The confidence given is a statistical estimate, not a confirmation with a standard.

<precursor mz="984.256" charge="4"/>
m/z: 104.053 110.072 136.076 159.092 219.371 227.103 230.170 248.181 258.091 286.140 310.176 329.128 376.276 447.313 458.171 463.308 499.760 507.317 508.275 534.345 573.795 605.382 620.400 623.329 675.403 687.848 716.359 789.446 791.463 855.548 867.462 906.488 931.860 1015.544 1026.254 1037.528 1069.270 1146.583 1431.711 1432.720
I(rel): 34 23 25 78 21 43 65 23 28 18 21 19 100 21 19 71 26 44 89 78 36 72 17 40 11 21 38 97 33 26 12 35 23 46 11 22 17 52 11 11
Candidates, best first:
1. [TMT6plex]-FALNNPEMVEGLVLINVNPC[Carbamidomethyl]AEGWMDWAASK[TMT6plex] - 0.90
Modified residues: a TMT 6/10/11-plex tag on the N-terminus, carbamidomethylation on C20 and a TMT 6/10/11-plex tag on K31
Calculated mass: 3932.9669 Da
Matched intensity: 64%
Bonds covered: 12 of 30
Protein: Protein NDRG1 (NDRG1, Q92597)
Position in protein: 149-179
Taxon: Homo sapiens
Order not shown by the fragments: F1-N4, P6-E7, V9-G11, L12-W24
What each peak is: 376.276 is y1; 789.446 is b5; 534.345 is y3; 159.092 is Imm-W; 605.382 is y4; 463.308 is y2; 230.170 is intact tag; 1146.583 is b8; 1015.544 is b7; 227.103 is internal-PE; 906.488 is y6; 104.053 is Imm-M; 791.463 is y5; 258.091 is internal-PC[Carbamidomethyl]; 1037.528 is y7; 458.171 is internal-PC[Carbamidomethyl]AE; 329.128 is internal-PC[Carbamidomethyl]A; 286.140 is internal-VEG; 1432.720 is b11 M+1; 675.403 is b4; 1431.711 is b11

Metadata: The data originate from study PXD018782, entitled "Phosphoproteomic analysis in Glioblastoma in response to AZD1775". The sample analysed here came from Homo sapiens. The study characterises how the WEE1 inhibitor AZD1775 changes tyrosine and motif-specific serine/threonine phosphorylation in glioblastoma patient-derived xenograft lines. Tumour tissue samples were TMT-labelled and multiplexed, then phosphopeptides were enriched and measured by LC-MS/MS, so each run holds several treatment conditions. Enzyme used for proteolysis: trypsin. The fragmentation method was HCD.